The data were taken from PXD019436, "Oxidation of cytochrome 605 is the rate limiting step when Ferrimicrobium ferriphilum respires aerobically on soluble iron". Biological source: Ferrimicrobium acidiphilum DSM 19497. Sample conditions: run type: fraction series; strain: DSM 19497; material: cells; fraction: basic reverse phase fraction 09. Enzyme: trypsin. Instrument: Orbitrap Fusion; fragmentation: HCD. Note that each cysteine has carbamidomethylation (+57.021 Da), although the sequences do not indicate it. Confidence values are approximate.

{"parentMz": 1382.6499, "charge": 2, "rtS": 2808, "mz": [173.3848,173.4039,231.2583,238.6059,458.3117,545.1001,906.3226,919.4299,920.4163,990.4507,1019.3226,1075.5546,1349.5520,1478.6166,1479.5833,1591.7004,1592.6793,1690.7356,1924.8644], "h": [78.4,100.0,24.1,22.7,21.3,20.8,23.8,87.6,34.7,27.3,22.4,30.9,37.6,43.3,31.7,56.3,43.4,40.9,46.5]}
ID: AVSGPTDVLSFVIEEDDAPFGGSPDSR
Probability correct: 90%
PTMs: none; Theoretical neutral mass: 2763.2875 Da; Precursor error: -0.8 ppm; Cleavages seen: 7 of 26; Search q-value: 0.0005; Protein: Endoribonuclease YbeY (ybeY, A0A0D8FUP2); Measured neutral mass: 2763.285 Da
Fragment assignments:
ion	m/z
y9+	919.43
y10+	990.45
y13+	1349.55
y14+	1478.62
y15+	1591.70
y16+	1690.74
y18+	1924.86